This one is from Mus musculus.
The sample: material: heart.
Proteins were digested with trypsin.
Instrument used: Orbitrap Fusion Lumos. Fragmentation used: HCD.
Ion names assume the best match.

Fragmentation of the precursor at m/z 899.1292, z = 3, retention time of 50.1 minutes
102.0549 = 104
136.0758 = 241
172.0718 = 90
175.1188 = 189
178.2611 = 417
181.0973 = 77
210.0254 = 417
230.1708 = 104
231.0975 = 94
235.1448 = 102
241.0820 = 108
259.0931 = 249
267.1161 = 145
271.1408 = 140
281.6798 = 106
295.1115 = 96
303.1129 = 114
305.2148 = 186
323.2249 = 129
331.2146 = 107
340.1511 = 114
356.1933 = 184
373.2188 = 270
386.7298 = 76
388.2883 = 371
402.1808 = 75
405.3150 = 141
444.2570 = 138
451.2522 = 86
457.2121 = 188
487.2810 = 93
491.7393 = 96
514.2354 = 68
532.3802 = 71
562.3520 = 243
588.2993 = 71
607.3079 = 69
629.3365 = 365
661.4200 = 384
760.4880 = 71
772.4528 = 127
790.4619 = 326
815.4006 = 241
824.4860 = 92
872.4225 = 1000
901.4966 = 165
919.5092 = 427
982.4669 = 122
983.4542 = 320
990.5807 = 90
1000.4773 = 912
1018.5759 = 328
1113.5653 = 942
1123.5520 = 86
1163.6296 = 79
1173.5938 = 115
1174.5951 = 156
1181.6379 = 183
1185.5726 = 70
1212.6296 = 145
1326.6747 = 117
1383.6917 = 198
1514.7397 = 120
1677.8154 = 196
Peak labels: {"102.0549": "a1+", "136.0758": "imm(Y)", "172.0718": "internal-GN", "175.1188": "y1+", "231.0975": "a2+", "241.0820": "b2-H2O+", "259.0931": "b2+", "267.1161": "internal-YM-CO", "271.1408": "internal-GNV", "295.1115": "internal-YM", "303.1129": "internal-MGN", "305.2148": "tag ion", "340.1511": "b3-H2O+", "356.1933": "y3-NH3+", "373.2188": "y3+", "386.7298": "b4-H2O++", "402.1808": "internal-MGNV", "444.2570": "y4+", "451.2522": "b5-H2O++", "491.7393": "y10-H2O++", "532.3802": "internal-VK(+304.21)", "562.3520": "internal-K(+304.21)E", "629.3365": "y6+", "661.4200": "internal-EVK(+304.21)", "760.4880": "internal-VK(+304.21)EV", "772.4528": "b4-H2O+", "790.4619": "b4+", "815.4006": "y8+", "824.4860": "internal-K(+304.21)EVY", "872.4225": "y9+", "901.4966": "b5-H2O+", "919.5092": "b5+", "982.4669": "y10-H2O+", "983.4542": "y10-NH3+", "990.5807": "a6+", "1000.4773": "y10+", "1018.5759": "b6+", "1113.5653": "y11+", "1163.6296": "b7-H2O+", "1181.6379": "b7+", "1212.6296": "y12+", "1326.6747": "y13+", "1383.6917": "y14+", "1514.7397": "y15+", "1677.8154": "y16+"}
Suggested sequence: EEVK(+304.21)EVYMGNVIQGGEGQAPTR 0.99
Modifications: a TMTpro tag on K4
Calculated monoisotopic mass: 2694.3608 Da
Precursor error: +1.9 ppm
Explained intensity: 78%
Backbone bonds with an ion: 16 of 21
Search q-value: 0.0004
From protein: Acetyl-CoA acetyltransferase, mitochondrial (Acat1, Q8QZT1)
Protein positions: 81-102
Organism: Mus musculus
Precursor neutral mass: 2694.366 Da
Residues the ladder does not order: V3-K4, G15-E16, G17-Q18, P20-T21